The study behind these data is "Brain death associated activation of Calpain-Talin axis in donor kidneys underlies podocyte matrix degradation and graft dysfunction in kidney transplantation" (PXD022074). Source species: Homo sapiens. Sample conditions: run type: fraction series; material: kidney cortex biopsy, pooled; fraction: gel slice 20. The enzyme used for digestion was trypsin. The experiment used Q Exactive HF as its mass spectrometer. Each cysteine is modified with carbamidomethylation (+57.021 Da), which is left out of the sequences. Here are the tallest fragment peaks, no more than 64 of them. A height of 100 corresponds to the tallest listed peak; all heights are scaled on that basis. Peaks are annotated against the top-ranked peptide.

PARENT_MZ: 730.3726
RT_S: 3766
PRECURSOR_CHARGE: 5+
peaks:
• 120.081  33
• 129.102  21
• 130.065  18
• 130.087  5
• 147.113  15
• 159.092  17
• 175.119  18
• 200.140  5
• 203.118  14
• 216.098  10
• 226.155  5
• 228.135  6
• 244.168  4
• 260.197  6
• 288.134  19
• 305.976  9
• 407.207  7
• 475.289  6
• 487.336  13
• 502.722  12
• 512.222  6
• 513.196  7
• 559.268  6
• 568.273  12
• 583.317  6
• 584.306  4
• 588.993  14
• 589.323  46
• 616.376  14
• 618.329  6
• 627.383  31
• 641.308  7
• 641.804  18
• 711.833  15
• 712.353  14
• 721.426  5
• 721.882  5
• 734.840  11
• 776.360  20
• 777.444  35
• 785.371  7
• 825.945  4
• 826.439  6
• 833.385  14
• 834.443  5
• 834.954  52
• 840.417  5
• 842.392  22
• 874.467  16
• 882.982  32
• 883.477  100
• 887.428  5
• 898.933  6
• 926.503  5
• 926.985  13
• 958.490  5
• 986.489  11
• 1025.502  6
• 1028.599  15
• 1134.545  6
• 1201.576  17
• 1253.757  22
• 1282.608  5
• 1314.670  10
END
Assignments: 120.081 -> F immonium | 159.092 -> W immonium | 175.119 -> y1 | 200.140 -> y3-NH3++ | 216.098 -> int. TN | 226.155 -> int. PK | 228.135 -> int. IN | 244.168 -> y4++ | 288.134 -> int. WT | 487.336 -> y4 | 502.722 -> b10-H2O++ | 559.268 -> b11-H2O++ | 568.273 -> b11++ | 588.993 -> y17+++ | 616.376 -> y5 | 627.383 -> y11++ | 641.804 -> b12++ | 734.840 -> b13++ | 776.360 -> b14-H2O++ | 777.444 -> y15++ | 785.371 -> b14++ | 825.945 -> y16-NH3++ | 833.385 -> b15-H2O++ | 834.443 -> y16++ | 842.392 -> b15++ | 874.467 -> y17-NH3++ | 882.982 -> y17++ | 898.933 -> b16++ | 926.503 -> y18++ | 1028.599 -> y9 | 1253.757 -> y11 | 1282.608 -> b12
Plausible peptides:
1. FN(+0.98)GGGHINHSIFWTNLSPNGGGEPKGELLEAIKR | favoured, 75%
2. FNGGGHIN(+0.98)HSIFWTNLSPNGGGEPKGELLEAIKR | outside chance, 5%
Measured neutral mass: 3646.827 Da